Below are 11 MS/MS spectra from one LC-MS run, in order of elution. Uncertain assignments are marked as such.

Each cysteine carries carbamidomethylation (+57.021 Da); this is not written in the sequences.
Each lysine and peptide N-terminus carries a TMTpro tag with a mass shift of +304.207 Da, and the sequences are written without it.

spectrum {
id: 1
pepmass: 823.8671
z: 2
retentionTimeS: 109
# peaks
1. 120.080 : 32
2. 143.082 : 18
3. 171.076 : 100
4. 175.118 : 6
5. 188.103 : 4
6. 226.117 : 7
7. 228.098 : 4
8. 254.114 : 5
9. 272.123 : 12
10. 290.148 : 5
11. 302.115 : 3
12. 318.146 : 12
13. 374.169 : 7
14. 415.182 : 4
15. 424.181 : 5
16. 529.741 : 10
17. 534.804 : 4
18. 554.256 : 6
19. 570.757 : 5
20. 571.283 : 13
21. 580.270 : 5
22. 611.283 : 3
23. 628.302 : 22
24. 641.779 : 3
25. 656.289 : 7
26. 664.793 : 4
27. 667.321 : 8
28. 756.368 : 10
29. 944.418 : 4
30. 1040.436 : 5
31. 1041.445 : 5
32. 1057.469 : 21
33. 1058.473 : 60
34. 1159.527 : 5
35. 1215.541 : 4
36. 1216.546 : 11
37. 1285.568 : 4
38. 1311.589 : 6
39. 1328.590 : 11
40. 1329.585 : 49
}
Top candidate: unidentified

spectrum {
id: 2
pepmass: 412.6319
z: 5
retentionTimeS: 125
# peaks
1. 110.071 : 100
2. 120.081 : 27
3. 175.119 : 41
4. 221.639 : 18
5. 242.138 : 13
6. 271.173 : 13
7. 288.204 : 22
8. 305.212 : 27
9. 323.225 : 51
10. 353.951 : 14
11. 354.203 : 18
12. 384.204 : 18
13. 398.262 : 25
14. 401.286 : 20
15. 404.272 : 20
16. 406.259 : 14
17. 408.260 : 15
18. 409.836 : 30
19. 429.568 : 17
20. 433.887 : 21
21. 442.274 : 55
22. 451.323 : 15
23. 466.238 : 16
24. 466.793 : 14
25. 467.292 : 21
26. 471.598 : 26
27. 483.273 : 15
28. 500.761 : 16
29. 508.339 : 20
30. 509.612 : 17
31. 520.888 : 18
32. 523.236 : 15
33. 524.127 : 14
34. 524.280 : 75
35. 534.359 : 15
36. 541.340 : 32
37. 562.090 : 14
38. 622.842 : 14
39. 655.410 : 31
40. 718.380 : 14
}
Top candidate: no confident match

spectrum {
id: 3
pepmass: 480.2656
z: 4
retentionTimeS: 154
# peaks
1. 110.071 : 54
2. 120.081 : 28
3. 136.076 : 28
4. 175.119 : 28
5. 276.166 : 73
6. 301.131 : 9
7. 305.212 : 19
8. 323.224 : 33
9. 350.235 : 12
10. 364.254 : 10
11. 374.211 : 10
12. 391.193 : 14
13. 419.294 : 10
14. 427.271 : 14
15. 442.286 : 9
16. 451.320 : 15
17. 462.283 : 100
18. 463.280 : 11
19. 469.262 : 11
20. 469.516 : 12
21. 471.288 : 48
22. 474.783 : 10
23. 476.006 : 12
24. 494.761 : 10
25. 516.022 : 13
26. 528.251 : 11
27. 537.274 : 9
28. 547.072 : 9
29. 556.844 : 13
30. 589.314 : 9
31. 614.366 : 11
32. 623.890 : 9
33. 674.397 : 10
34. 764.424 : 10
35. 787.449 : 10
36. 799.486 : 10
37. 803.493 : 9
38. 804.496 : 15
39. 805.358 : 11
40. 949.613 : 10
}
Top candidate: unidentified

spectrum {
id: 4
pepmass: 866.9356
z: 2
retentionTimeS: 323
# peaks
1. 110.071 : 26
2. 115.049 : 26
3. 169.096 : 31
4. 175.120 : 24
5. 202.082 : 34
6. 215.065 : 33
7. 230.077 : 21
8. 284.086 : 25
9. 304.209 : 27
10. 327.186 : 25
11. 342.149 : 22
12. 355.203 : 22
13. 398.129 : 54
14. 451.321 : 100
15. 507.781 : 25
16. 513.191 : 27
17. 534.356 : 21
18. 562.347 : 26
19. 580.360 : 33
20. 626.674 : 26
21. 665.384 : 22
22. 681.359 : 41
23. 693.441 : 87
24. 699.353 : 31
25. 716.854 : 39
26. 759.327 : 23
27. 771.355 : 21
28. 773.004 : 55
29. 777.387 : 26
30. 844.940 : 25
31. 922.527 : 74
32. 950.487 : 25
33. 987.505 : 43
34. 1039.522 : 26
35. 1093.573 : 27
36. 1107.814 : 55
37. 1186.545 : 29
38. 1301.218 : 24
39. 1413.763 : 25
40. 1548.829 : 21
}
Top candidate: none found

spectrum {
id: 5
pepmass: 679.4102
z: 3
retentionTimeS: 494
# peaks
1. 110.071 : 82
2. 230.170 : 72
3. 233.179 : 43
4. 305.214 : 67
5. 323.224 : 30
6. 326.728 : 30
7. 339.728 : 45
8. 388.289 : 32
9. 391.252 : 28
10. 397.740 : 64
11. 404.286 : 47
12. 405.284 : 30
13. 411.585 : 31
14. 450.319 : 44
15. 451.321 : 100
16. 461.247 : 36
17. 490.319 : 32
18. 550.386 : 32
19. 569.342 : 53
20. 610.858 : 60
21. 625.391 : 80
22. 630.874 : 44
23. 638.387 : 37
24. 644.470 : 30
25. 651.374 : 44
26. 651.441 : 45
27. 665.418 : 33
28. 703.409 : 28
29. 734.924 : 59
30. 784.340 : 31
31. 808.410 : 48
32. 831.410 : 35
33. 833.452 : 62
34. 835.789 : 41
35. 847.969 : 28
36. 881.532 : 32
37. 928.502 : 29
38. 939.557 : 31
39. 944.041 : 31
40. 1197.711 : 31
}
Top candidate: none found

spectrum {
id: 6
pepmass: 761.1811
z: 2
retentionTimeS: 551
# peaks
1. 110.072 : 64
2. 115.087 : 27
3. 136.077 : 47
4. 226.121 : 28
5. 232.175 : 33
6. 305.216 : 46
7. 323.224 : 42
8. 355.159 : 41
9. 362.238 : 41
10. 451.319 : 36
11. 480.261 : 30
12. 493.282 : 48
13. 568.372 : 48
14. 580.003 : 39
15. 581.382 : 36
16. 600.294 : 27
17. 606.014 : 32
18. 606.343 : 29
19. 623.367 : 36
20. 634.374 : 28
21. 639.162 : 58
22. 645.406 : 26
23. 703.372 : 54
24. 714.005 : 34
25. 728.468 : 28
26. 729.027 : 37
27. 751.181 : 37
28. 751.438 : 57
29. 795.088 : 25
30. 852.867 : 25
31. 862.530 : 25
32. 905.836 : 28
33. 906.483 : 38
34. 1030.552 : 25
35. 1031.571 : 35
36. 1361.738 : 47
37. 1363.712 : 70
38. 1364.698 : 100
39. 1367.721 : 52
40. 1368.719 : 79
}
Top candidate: unassigned

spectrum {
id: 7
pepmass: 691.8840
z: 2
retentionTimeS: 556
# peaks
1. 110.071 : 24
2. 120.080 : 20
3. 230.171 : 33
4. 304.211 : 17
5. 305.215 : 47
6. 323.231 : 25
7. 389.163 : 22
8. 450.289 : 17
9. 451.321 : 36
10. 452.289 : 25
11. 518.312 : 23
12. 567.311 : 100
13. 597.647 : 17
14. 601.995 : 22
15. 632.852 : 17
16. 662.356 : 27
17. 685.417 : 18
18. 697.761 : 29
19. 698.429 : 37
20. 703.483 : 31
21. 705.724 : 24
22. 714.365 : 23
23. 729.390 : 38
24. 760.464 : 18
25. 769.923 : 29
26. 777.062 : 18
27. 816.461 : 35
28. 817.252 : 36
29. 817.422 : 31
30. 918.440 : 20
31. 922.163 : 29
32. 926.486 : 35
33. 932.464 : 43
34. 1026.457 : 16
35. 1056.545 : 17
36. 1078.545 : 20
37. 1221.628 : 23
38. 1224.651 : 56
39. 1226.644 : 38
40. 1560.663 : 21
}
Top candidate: unidentified

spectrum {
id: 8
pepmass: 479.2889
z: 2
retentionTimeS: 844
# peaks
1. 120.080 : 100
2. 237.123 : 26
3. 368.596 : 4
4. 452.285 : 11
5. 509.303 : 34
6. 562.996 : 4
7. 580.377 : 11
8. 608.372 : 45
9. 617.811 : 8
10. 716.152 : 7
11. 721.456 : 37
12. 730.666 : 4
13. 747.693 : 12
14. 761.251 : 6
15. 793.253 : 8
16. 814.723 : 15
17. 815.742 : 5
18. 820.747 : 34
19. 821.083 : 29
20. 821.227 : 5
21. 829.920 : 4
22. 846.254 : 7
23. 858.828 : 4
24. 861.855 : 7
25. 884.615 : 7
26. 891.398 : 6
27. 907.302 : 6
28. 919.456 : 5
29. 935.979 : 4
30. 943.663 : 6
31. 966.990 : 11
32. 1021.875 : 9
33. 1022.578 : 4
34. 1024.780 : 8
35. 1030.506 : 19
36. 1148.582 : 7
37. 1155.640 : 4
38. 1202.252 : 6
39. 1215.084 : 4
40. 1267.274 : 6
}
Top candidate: no confident match

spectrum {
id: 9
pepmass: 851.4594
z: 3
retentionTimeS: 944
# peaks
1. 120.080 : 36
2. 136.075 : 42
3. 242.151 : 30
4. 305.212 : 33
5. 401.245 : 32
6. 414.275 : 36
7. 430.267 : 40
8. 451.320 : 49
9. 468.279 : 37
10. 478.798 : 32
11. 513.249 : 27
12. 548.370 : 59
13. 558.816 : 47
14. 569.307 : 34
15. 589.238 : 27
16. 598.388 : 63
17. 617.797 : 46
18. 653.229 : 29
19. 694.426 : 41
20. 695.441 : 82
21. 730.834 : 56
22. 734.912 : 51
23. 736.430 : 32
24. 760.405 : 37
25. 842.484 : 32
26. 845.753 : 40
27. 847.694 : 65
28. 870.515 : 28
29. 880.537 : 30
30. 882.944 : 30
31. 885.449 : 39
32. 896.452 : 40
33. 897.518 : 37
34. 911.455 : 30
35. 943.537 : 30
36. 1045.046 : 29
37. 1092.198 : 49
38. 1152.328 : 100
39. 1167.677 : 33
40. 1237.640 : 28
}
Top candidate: YWPLYGEDPITFAPFK (tentative)
Peak identities:
m/z 120.080: Imm-F
m/z 136.075: Imm-Y
m/z 305.212: tag ion
m/z 451.320: y1
m/z 468.279: b1
m/z 598.388: y2
m/z 695.441: y3

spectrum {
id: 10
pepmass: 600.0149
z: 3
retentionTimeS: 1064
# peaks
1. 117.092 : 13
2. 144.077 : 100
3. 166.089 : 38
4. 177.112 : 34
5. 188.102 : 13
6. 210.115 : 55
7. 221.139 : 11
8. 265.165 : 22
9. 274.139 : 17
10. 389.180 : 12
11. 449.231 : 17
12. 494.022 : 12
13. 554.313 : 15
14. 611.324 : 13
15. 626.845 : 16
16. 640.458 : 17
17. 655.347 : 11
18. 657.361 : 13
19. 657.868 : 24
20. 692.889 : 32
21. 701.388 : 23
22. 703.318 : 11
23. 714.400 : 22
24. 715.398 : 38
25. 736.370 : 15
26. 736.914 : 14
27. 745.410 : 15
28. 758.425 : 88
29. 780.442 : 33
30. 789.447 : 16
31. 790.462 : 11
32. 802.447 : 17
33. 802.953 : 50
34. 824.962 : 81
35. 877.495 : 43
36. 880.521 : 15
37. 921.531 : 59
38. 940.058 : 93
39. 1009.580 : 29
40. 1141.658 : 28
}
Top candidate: not identified

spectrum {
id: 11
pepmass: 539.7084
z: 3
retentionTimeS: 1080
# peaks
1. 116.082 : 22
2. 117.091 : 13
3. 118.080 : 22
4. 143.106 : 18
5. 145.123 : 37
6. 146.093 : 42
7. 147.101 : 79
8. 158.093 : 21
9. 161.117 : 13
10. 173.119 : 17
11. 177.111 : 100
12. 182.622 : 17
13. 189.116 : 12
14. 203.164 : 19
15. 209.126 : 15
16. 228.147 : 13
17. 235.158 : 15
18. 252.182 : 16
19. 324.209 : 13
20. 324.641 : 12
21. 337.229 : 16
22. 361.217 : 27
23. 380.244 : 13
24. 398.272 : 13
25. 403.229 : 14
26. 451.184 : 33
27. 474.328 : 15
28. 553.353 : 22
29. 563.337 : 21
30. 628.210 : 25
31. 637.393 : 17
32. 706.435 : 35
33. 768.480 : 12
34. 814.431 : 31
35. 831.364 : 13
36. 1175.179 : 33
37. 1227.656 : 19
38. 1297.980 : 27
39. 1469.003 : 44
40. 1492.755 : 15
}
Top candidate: unassigned

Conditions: The sample is from Homo sapiens. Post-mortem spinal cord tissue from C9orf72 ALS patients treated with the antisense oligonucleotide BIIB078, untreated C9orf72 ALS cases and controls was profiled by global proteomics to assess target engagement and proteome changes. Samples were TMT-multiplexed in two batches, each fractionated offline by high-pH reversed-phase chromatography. Experimental condition: run type: fraction series; material: spinal cord tissue; extract: high-pH reversed-phase peptide fraction; fraction: 24. Proteolysis was carried out with trypsin. Acquired on Orbitrap Astral with HCD.